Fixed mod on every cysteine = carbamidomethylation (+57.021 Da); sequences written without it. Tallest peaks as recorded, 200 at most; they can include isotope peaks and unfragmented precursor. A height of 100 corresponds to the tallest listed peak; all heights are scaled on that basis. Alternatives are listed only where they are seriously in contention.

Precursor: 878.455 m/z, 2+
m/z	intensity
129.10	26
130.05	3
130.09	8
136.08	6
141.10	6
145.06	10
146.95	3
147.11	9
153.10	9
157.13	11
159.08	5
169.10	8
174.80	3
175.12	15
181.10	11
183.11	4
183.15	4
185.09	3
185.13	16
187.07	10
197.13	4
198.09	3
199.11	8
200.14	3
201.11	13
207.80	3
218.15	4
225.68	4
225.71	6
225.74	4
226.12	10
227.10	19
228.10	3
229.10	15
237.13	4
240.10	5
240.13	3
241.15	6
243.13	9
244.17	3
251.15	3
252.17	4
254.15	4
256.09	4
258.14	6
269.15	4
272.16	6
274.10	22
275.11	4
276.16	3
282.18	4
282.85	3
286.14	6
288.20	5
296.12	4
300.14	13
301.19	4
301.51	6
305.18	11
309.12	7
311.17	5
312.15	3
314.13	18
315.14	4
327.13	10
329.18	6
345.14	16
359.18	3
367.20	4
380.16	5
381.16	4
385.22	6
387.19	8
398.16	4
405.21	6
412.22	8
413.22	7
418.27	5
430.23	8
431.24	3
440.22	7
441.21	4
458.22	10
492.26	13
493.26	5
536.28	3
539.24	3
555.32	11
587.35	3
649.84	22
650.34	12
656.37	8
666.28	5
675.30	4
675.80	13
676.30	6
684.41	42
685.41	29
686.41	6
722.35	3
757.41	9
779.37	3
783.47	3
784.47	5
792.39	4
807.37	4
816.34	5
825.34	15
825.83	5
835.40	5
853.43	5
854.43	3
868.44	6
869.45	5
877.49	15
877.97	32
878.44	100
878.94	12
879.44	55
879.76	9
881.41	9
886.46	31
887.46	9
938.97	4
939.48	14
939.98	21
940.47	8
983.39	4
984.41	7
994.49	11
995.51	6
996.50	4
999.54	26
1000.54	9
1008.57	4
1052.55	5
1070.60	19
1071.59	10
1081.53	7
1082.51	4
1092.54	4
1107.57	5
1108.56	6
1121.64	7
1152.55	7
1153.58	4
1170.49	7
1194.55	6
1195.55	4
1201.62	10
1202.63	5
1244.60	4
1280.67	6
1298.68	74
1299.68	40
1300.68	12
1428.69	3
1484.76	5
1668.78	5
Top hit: LASGEPMAIETTHLSAK (99%)
Modifications: none | Molecular formula: C75H126N20O26S | Calculated monoisotopic mass: 1754.8873 Da | Cleavages seen: 14 of 16 | Source protein: GntR family transcriptional regulator (OGH68_24475, A0ABY6IEH1) | Residues: 145-161 | Taxon: Streptomyces peucetius
Matched peaks: y_12 at 1298.68, y_12 iso1 at 1299.68, y_8 at 886.46, y_1-H2O at 129.10, y_9 at 999.54, internal SGE at 274.10, y_12^2 at 649.84, internal ASGE at 345.14, b_2 at 185.13, internal PMA at 300.14, y_12 iso2 at 1300.68, y_12^2 iso1 at 650.34, a_2 at 157.13, y_3 at 305.18, y_5 at 555.32, y_11 at 1201.62, b_5 at 458.22, y_8 iso1 at 887.46, y_7 at 757.41, y_1 at 147.11, y_9 iso1 at 1000.54, a_5 at 430.23, y_1-NH3 at 130.09, y_6 at 656.37, b_5-H2O at 440.22, internal PMAI at 413.22, y_12-H2O at 1280.67, b_3 at 272.16, y_8-H2O at 868.44, b_4 at 329.18, y_4 at 418.27, b_4-H2O at 311.17, y_8-H2O iso1 at 869.45, y_11 iso1 at 1202.63, internal SGE-H2O at 256.09, y_2 at 218.15, b_11-H2O at 1082.51, a_4 at 301.19, internal SGE iso1 at 275.11, b_3-H2O at 254.15, y_2-H2O at 200.14, a_3 at 244.17

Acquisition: The biological material was derived from Streptomyces peucetius subsp. caesius. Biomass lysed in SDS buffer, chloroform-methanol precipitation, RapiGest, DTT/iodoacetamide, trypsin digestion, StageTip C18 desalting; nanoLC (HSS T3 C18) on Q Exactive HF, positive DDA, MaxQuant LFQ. Cleavage enzyme: trypsin. Run on Q Exactive HF, fragmented with HCD.